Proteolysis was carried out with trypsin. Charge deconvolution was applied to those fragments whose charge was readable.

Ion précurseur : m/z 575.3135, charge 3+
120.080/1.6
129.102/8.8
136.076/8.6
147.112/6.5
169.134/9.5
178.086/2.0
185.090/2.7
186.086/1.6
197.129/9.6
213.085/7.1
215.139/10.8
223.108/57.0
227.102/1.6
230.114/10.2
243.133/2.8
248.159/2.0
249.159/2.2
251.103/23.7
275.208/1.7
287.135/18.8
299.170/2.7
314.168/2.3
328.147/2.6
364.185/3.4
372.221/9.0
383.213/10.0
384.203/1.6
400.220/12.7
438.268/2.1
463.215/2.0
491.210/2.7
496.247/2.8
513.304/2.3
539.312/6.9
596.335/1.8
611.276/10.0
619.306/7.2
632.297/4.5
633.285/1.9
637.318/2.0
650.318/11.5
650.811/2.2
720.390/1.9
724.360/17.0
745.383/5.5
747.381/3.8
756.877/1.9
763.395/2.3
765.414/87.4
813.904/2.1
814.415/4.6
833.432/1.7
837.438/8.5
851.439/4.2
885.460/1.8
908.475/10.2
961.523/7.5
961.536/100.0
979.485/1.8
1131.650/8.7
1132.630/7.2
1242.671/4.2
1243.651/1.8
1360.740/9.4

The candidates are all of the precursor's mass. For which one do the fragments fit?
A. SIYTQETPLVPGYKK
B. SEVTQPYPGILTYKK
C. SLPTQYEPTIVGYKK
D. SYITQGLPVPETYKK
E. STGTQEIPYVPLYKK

D
The b and y ions that match come to 6 for A, 4 for B, 3 for C, 13 for D and 3 for E.

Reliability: very high, 99%
Ions assigned:
129.102: y(1)-H2O
136.076: imm. Y
147.112: y(1)
169.134: internal PV-CO
186.086: internal QG
197.129: internal PV
215.139: internal IT
223.108: a(2)
227.102: internal PE
230.114: internal TQ
251.103: b(2)
275.208: y(2)
287.135: internal TQG
299.170: internal QGL
364.185: b(3)
383.213: y(6)++
400.220: internal ITQG
438.268: y(3)
491.210: internal PETY
539.312: y(4)
619.306: internal PETYK
632.297: b(6)-H2O
633.285: b(6)-NH3
650.318: b(6)
745.383: b(7)-H2O
763.395: b(7)
765.414: y(6)
961.536: y(8)
1131.650: y(10)
1242.671: y(11)-NH3
1360.740: y(12)